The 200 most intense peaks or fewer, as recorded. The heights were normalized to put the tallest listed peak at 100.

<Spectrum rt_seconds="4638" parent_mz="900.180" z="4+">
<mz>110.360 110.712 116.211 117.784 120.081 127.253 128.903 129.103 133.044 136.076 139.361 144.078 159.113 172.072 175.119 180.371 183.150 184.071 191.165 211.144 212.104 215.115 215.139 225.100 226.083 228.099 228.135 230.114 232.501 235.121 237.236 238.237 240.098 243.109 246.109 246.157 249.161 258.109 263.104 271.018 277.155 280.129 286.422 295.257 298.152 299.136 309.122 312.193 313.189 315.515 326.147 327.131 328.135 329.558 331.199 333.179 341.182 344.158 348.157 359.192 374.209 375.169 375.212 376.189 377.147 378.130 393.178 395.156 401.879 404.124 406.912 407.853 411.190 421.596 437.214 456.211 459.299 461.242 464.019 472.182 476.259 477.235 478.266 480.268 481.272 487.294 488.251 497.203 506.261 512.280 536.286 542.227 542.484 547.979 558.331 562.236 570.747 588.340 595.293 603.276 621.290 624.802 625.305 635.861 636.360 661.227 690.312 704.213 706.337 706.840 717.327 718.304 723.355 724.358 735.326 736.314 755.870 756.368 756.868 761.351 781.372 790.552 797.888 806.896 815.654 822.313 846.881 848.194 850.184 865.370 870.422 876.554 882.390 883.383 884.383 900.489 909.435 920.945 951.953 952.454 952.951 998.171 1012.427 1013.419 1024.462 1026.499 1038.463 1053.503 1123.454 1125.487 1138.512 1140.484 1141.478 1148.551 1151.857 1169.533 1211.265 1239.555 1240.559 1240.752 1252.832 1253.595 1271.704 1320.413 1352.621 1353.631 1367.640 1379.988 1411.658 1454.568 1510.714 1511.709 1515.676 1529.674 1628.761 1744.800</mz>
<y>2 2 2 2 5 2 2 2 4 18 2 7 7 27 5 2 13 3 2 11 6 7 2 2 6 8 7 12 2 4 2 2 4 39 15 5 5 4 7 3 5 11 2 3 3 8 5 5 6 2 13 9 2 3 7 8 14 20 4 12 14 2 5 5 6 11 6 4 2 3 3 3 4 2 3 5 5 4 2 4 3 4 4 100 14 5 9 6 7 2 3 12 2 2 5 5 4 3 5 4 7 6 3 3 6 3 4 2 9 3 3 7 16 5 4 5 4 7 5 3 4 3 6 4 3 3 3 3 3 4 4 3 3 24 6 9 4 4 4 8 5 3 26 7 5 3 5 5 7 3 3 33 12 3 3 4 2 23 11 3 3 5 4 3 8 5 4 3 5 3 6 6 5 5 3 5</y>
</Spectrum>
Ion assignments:
C(cam) immonium: 133.044
Y immonium: 136.076
a2: 144.078
b2: 172.072
y1: 175.119
internal-PL-CO: 183.150
internal-PL: 211.144
internal-TQ-H2O: 212.104
a3: 215.115
b3-H2O: 225.100
b3-NH3: 226.083
internal-VQ: 228.135
internal-TQ: 230.114
internal-PH: 235.121
internal-QE-H2O: 240.098
b3: 243.109
y2: 246.157
internal-LY-CO: 249.161
internal-QE: 258.109
internal-LY: 277.155
y5++: 298.152
internal-TPL: 312.193
b4-H2O: 326.147
b4-NH3: 327.131
b4-NH3 M+1: 328.135
b4: 344.158
internal-PLY: 374.209
internal-TQY-H2O: 375.169
internal-PLY M+1: 375.212
internal-TQY: 393.178
internal-C[Carbamidomethyl]GAD: 404.124
internal-EGHL: 437.214
y4: 480.268
y4 M+1: 481.272
internal-PLYL: 487.294
internal-TQYL: 506.261
b6-H2O: 536.286
internal-PLYLA: 558.331
y10-NH3++: 562.236
y10++: 570.747
y5: 595.293
y7: 723.355
y7 M+1: 724.358
y8-H2O: 865.370
y8: 883.383
y8 M+1: 884.383
y9: 1012.427
y10-NH3: 1123.454
y10: 1140.484
y10 M+1: 1141.478
y11: 1239.555
y11 M+1: 1240.559
y15: 1744.800
Candidates, best first: {"NGATPLYLAC[Carbamidomethyl]QEGHLEVTQYLVQEC[Carbamidomethyl]GADPHAR": 0.90}
Monoisotopic mass: 3596.6777 Da; Intensity explained: 52%; Order not fixed by the main ion series: N1-G2, P5-V17, T18-L21, G26-A27, P29-H30

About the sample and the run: Origin (species): Homo sapiens. Recorded for this sample: clinical group: histologically normal; time: adult; material: testis; extract: basic reversed-phase peptide fractionation; method: basic reversed-phase fractionation, LTQ Orbitrap Elite; fraction: 15. Digestion: trypsin. Fragmentation = HCD.